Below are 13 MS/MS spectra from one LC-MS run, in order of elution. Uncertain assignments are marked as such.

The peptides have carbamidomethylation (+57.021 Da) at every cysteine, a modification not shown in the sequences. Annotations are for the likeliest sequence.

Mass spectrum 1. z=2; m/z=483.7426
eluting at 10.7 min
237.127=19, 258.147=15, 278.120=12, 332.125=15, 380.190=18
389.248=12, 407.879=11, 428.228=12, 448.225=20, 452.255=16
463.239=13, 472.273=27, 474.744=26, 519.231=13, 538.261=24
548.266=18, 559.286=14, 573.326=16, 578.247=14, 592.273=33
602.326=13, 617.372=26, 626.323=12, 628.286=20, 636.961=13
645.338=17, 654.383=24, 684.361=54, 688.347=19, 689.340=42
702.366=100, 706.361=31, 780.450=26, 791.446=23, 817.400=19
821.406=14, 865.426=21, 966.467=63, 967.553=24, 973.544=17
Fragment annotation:
* 702.366 = y6
* 684.361 = y6-H2O
* 472.273 = y4
* 474.744 = precursor-H2O++
* 865.426 = y7
* 237.127 = a2
* 573.326 = y5
* 258.147 = y2
* 578.247 = b5-H2O
Potential peptides:
1. TYETTLE(-h2o)K 0.40
2. TYETT(-h2o)LEK 0.40
These differ only in where the modification sits.

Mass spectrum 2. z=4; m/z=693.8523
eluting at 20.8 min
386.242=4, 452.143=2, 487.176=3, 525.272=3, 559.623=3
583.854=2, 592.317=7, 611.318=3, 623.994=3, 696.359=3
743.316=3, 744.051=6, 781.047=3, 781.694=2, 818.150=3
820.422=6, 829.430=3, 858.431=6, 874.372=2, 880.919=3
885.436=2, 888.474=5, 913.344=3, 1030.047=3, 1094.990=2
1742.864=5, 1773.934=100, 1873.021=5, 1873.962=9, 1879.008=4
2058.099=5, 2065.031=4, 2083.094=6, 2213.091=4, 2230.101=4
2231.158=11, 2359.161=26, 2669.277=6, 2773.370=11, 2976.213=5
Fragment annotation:
* 1773.934 = y15
* 2359.161 = y21
* 744.051 = y20+++
* 2058.099 = y18
* 1873.021 = y16
* 2213.091 = y20-NH3
* 2230.101 = y20
* 525.272 = b5-H2O
* 559.623 = y14+++
Potential peptides:
1. LSNVEGDNAVPMQHNNRPTQPLKGR 0.85
Error: -3.0 ppm; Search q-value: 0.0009

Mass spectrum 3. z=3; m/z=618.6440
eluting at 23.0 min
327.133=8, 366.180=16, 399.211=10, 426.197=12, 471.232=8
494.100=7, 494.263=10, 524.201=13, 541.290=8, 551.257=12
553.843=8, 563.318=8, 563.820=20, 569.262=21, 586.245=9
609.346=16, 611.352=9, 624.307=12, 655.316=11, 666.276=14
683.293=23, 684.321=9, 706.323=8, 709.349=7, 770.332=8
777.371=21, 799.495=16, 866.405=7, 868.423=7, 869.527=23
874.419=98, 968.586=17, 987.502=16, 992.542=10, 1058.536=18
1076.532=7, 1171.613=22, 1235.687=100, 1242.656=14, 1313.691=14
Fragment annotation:
* 874.419 = y8
* 683.293 = b7
* 1171.613 = y11
* 777.371 = y7
* 569.262 = y5
* 1058.536 = y10
* 987.502 = y9
* 666.276 = b7-NH3
* 1313.691 = y13
* 1242.656 = y12
* 524.201 = b5-NH3
* 426.197 = b4
* 551.257 = y5-H2O
* 494.263 = y9++
* 327.133 = b3
* 706.323 = y6
Potential peptides:
1. PDNVDAALALPAHSYSGR 0.99
Error: +1.8 ppm; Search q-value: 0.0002

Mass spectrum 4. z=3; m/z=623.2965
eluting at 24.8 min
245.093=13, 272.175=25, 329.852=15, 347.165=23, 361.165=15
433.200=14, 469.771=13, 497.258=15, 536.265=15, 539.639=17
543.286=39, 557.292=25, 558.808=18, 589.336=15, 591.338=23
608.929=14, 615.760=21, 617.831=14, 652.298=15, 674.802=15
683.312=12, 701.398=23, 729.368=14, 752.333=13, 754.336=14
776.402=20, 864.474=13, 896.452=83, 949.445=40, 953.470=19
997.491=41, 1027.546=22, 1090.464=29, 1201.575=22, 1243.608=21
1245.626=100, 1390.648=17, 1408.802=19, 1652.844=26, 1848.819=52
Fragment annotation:
* 896.452 = y8
* 997.491 = y9
* 752.333 = b6-H2O
* 683.312 = b5
Potential peptides:
1. YKEDFSTTGT(-h2o)AYFEVK 0.20
2. YKEDFSTTGTAYFE(-h2o)VK 0.15
These differ only in where the modification sits.

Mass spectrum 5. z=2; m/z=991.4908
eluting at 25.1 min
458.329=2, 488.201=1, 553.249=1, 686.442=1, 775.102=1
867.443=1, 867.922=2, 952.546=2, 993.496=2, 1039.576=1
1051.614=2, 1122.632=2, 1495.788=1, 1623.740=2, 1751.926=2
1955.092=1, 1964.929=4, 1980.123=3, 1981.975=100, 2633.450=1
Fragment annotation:
* 1981.975 = precursor
* 867.922 = y16-NH3++
* 1122.632 = y10
* 458.329 = y4
* 1051.614 = y9
* 1623.740 = b15
* 952.546 = y8
* 686.442 = y6
* 488.201 = b4
* 867.443 = y16-H2O++
Potential peptides:
1. TEQEEGGEAVHEVEVVIK 0.90
Error: +1.5 ppm; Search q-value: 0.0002

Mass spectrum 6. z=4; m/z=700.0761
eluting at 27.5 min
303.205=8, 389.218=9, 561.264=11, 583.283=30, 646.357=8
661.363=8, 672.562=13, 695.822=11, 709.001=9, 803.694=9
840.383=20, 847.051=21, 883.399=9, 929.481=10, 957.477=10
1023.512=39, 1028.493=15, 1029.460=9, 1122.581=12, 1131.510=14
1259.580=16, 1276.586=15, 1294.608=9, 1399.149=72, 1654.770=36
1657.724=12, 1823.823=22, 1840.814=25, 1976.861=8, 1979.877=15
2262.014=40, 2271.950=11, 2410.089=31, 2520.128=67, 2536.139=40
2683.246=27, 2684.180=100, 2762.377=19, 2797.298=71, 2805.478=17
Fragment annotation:
* 2684.180 = y23
* 1399.149 = precursor++
* 2797.298 = precursor
* 2520.128 = y22-NH3
* 2262.014 = y20
* 583.283 = y11++
* 1840.814 = y17
* 1028.493 = y10
* 1276.586 = y12-H2O
* 1131.510 = y20++
* 695.822 = precursor-NH3++++
* 957.477 = b7
* 929.481 = a7
* 389.218 = b3
* 803.694 = y21+++
* 1294.608 = y12
* 303.205 = y3
Potential peptides:
1. LFQFHFHWGSTN(deam)EHGSEHTVDGVK 0.80

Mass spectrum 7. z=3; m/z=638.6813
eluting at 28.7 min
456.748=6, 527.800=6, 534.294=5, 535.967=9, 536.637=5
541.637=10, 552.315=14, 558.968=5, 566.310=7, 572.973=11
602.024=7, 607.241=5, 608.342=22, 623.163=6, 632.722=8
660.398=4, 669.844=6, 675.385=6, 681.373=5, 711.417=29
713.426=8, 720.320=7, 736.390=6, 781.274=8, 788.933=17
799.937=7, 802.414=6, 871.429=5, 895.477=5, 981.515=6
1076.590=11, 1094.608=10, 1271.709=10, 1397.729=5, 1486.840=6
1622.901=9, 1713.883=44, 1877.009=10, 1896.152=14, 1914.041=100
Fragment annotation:
* 1713.883 = y15
* 788.933 = y14++
* 552.315 = b5
* 1076.590 = b10-H2O
* 1094.608 = b10
* 981.515 = b9
* 802.414 = y7-H2O
* 534.294 = b5-H2O
* 681.373 = b6-H2O
* 660.398 = y6
Potential peptides:
1. SLHTLFGD(-h2o)KLCTVATLR 0.10
2. SLHTLFGDKLCTVAT(-h2o)LR 0.10
3. SLHTLFGDKLCT(-h2o)VATLR 0.10
These differ only in where the modification sits.

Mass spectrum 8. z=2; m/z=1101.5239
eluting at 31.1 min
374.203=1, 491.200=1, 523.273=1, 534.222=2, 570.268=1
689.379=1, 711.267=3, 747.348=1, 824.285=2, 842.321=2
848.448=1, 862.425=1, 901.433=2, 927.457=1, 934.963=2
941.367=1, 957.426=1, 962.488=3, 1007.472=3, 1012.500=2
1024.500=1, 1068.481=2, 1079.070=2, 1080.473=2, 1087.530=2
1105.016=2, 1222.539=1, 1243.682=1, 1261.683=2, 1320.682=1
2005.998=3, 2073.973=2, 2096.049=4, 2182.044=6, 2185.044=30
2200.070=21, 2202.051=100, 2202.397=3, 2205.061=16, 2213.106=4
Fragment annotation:
* 2005.998 = b20-H2O
* 711.267 = y7
* 1007.472 = y19++
* 962.488 = b9
* 1261.683 = b12
* 824.285 = y8-H2O
* 1012.500 = b20++
* 1222.539 = y12-H2O
* 848.448 = b8
* 941.367 = y9
* 374.203 = b4
* 1243.682 = b12-H2O
Potential peptides:
1. STGKPTLYNVSLVMSDTAGTC 0.90
Error: -0.5 ppm; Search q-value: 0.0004

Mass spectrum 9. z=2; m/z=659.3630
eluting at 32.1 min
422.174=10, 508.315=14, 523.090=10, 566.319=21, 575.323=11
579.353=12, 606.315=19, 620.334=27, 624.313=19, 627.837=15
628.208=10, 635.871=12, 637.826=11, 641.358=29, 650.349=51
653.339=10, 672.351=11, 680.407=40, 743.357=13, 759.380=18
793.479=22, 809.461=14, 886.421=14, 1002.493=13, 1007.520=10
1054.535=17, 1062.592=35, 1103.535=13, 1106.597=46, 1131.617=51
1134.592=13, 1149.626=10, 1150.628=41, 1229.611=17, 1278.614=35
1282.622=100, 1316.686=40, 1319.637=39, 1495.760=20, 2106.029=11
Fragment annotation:
* 650.349 = precursor-H2O++
* 1131.617 = y10-H2O
* 680.407 = y6
* 1062.592 = y9
* 793.479 = y7
* 566.319 = y10-H2O++
* 1054.535 = b10-H2O
* 508.315 = y4
* 579.353 = y5
* 575.323 = y10++
* 1149.626 = y10
Potential peptides:
1. APST(-h2o)WLTAYVVK 0.85
Error: -1.1 ppm; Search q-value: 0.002

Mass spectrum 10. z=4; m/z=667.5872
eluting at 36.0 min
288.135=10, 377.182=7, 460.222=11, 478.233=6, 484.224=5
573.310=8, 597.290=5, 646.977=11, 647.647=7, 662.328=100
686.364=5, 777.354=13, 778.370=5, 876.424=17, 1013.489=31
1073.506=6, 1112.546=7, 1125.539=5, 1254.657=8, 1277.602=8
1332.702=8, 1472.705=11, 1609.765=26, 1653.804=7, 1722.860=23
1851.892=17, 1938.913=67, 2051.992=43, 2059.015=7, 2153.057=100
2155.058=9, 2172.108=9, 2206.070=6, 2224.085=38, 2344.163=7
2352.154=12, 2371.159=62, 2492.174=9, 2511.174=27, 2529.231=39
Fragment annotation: none
Potential peptides: unidentified

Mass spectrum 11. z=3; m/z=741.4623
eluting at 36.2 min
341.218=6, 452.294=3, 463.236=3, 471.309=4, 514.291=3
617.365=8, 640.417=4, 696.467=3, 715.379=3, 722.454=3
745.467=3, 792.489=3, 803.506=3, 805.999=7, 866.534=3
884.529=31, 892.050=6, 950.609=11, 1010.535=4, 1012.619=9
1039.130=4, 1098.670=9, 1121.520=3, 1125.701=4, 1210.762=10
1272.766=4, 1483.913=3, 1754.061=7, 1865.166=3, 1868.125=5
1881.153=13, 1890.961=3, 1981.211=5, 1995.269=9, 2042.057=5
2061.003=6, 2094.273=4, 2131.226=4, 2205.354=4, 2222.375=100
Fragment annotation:
* 2222.375 = precursor
* 884.529 = y8
* 950.609 = b9
* 1210.762 = b11
* 1012.619 = y9
* 617.365 = y5
* 1754.061 = y16
* 341.218 = internal-LNL
* 1981.211 = y18
* 1272.766 = y11
* 1125.701 = y10
* 1039.130 = y19-NH3++
* 2094.273 = y19
* 803.506 = b15++
* 722.454 = b7-H2O
* 792.489 = y14++
* 452.294 = b4-NH3
Potential peptides:
1. KLNLVATPLFLKPGIPYPIK 0.90
Error: +2.2 ppm; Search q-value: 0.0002

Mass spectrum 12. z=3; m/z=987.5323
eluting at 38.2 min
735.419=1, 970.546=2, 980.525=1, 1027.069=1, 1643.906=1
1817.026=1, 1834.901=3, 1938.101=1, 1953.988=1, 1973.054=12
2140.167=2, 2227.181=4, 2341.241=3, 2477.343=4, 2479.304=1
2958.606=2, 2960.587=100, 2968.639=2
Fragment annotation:
* 2227.181 = y20
* 2477.343 = y22
* 2140.167 = y19
* 1938.101 = y17
* 1027.069 = y18++
Potential peptides:
1. LQELHLSSN(deam)GLESLSPEFLRPVPQLR 0.60

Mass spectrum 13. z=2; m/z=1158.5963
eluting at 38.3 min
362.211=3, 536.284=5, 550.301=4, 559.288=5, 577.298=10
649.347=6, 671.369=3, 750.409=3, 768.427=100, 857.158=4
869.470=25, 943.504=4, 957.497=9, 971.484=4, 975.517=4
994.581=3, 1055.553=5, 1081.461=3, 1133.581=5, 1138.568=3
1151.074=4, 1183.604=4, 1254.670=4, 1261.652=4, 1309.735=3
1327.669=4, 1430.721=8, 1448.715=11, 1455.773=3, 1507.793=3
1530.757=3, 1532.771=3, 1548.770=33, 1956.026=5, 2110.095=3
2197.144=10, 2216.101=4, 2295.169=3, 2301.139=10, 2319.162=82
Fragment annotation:
* 768.427 = y7
* 1548.770 = b14
* 869.470 = y8
* 2197.144 = b20
* 577.298 = b5
* 957.497 = b9-H2O
* 1430.721 = b13-NH3
* 536.284 = internal-PPNVQ
* 1133.581 = b11
* 559.288 = b5-H2O
* 1055.553 = y9
* 1261.652 = b12
* 975.517 = b9
* 1254.670 = y11
* 1183.604 = y10
* 750.409 = y7-H2O
* 1530.757 = b14-H2O
* 671.369 = y6
Potential peptides:
1. FTQVTPTSLSAQWTPPNVQLT 0.90
Error: -0.7 ppm; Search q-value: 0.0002

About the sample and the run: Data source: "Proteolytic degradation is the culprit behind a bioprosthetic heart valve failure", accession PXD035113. Species sampled: Homo sapiens. The sample was digested using trypsin. The measurements were made on maXis.